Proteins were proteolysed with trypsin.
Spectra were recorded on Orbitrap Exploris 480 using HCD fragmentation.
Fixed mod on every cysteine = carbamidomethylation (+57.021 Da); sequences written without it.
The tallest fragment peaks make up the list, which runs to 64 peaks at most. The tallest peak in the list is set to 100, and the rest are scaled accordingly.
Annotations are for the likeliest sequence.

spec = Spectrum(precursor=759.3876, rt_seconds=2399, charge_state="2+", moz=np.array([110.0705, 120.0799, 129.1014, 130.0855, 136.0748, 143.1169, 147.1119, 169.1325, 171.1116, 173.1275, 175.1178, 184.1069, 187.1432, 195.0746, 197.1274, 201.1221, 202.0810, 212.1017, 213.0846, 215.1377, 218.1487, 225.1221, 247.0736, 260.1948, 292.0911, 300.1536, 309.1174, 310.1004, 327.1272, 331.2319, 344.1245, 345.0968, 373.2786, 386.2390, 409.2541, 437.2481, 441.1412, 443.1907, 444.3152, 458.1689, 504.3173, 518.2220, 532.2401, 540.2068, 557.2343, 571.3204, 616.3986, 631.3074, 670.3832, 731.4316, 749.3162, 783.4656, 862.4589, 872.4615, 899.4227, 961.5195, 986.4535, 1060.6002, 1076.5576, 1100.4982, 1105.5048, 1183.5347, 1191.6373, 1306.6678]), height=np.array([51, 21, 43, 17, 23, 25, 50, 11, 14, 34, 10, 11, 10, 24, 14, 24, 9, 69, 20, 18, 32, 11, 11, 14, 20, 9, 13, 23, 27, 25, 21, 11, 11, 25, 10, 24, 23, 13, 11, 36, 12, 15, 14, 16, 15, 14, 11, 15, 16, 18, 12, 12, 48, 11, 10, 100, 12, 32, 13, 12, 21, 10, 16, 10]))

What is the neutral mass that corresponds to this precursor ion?
A neutral mass of 1516.761 Da follows from (m/z − 1.00728) × 2.

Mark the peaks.
147.1119 = y1 | 218.1487 = y2 | 331.2319 = y3 | 444.3152 = y4 | 616.3986 = y6 | 731.4316 = y7 | 862.4589 = y8 | 1060.6002 = y10 | 1191.6373 = y11 | 1306.6678 = y12 | 212.1017 = b2 | 327.1272 = b3 | 458.1689 = b4 | 557.2343 = b5 | 129.1014 = y1-H2O | 130.0855 = y1-NH3 | 201.1221 = y2-NH3 | 195.0746 = b2-NH3 | 309.1174 = b3-H2O | 310.1004 = b3-NH3 | 441.1412 = b4-NH3 | 540.2068 = b5-NH3 | 184.1069 = a2 | 213.0846 = int(PD) | 247.0736 = int(DM) | 344.1245 = int(PDM) | 443.1907 = int(PDMV)

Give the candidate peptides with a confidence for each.
NPDMVVMDTAIIAK
Certainty: very strong, 99%

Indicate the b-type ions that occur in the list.
b2, b3, b4 and b5.

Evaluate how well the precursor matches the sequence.
Referenced to the computed m/z of 759.3887, the error is -1.5 ppm.

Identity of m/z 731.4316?
m/z 731.4316 represents y7, namely the last 7 residues (DTAIIAK), charge 1+.